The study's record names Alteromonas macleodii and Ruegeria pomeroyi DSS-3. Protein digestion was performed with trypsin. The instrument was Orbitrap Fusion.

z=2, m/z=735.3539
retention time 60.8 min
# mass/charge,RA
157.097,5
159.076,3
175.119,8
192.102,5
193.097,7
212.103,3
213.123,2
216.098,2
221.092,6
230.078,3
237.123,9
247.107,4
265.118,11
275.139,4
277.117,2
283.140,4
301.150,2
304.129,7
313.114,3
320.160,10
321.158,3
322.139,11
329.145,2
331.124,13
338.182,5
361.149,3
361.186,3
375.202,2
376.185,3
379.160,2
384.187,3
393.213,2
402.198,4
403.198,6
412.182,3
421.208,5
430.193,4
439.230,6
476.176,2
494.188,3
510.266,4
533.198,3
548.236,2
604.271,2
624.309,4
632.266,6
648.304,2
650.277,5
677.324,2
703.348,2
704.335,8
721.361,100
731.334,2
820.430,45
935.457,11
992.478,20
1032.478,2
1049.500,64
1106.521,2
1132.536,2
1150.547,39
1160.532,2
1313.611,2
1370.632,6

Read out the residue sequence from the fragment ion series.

The precursor ion (m/z 735.3539, charge 2+) has a neutral mass of 1468.693 Da.

y series, read from the C-terminus, beginning at water plus a proton (19.018):
y1 175.119: +156.101 = R
y2 338.182: +163.063 = Y
y3 439.230: +101.048 = T
y4 510.266: +71.036 = A
y5 624.309: +114.043 = N
y6 721.361: +97.052 = P
y7 820.430: +99.069 = V
y8 935.457: +115.027 = D
y9 992.478: +57.021 = G
y10 1049.500: +57.022 = G
y11 1150.547: +101.047 = T
y12 1313.611: +163.064 = Y
y13 1370.632: +57.021 = G
From the final y ion to the full peptide (MH+): 99.07 = V

Start at 1.007 (a proton) and follow the b series from the N-terminus:
b? 157.097: +156.090 = a gap, perhaps R, or G + V
b? 320.160: +163.063 = Y
b? 421.208: +101.048 = T
b? 650.277: +229.069 = a gap, perhaps D + N
b? 1132.536: +482.259 = a gap that this step does not resolve
The last b ion falls 319.15 short of MH+ minus water, which corresponds to a gap, perhaps R + Y

VGYTGGDVPNATYR is the matched peptide, and its calculated mass is 1468.695 Da.

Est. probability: 99%
Peak identities: b2 at 157.097, int TG at 159.076, y1 at 175.119, int GY-CO at 193.097, int PN at 212.103, int TGG at 216.098, int GY at 221.092, int GGD at 230.078, int YT-CO at 237.123, int YT-H2O at 247.107, int YT at 265.118, int PNA at 283.140, int GYT-H2O at 304.129, b3 at 320.160, y2-NH3 at 321.158, int GYT at 322.139, int GGDV at 329.145, int TGGD at 331.124, y2 at 338.182, int GYTG at 379.160, int PNAT at 384.187, a4 at 393.213, b4-H2O at 403.198, b4 at 421.208, y3 at 439.230, y4 at 510.266, y5 at 624.309, b7-H2O at 632.266, y12-H2O++ at 648.304, b7 at 650.277, y6-H2O at 703.348, y6-NH3 at 704.335, y6 at 721.361, b8-H2O at 731.334, y7 at 820.430, y8 at 935.457, y9 at 992.478, y10-NH3 at 1032.478, y10 at 1049.500, b12 at 1132.536, y11 at 1150.547, y12 at 1313.611, y13 at 1370.632